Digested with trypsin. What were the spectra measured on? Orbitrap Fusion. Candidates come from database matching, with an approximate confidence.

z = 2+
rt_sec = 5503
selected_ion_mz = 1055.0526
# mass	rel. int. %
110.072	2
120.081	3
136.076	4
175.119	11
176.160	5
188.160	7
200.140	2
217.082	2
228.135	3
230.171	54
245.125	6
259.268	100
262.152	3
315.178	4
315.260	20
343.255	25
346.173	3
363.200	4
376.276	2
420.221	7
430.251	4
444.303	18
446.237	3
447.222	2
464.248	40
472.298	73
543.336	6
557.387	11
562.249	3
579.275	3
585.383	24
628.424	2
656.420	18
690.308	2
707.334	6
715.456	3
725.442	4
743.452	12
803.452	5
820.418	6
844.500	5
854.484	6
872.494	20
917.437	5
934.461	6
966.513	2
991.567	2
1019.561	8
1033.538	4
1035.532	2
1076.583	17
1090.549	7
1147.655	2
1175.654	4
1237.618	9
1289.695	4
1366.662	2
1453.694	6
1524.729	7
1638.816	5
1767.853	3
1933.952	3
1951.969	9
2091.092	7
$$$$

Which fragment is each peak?
m/z 175.119: y(1)+
m/z 262.152: y(2)+
m/z 363.200: y(3)+
m/z 464.248: y(4)+
m/z 579.275: y(5)+
m/z 707.334: y(7)+
m/z 820.418: y(8)+
m/z 934.461: y(9)+
m/z 1033.538: y(10)+
m/z 1090.549: y(11)+
m/z 1237.618: y(12)+
m/z 1366.662: y(13)+
m/z 1453.694: y(14)+
m/z 1524.729: y(15)+
m/z 343.255: b(1)+
m/z 472.298: b(2)+
m/z 585.383: b(3)+
m/z 656.420: b(4)+
m/z 743.452: b(5)+
m/z 872.494: b(6)+
m/z 1019.561: b(7)+
m/z 1076.583: b(8)+
m/z 1175.654: b(9)+
m/z 1289.695: b(10)+
m/z 245.125: y(2)-NH3+
m/z 346.173: y(3)-NH3+
m/z 446.237: y(4)-H2O+
m/z 447.222: y(4)-NH3+
m/z 562.249: y(5)-NH3+
m/z 690.308: y(7)-NH3+
m/z 917.437: y(9)-NH3+
m/z 725.442: b(5)-H2O+
m/z 854.484: b(6)-H2O+
m/z 315.260: a(1)+
m/z 444.303: a(2)+
m/z 557.387: a(3)+
m/z 628.424: a(4)+
m/z 715.456: a(5)+
m/z 844.500: a(6)+
m/z 991.567: a(7)+
m/z 1147.655: a(9)+
m/z 200.140: NL-CO internal
m/z 217.082: SE internal
m/z 228.135: NL internal
m/z 120.081: Imm-F
m/z 230.171: intact tag

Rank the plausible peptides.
{"(+229.16)-LEIASEFGVNLGADTTSR": 0.99}

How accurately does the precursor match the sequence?
The m/z calculates to 1055.0549, so the error is -2.2 ppm.

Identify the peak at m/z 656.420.
Identity of m/z 656.420: b(4)+ - the first 4 residues (LEIA), charge 1+.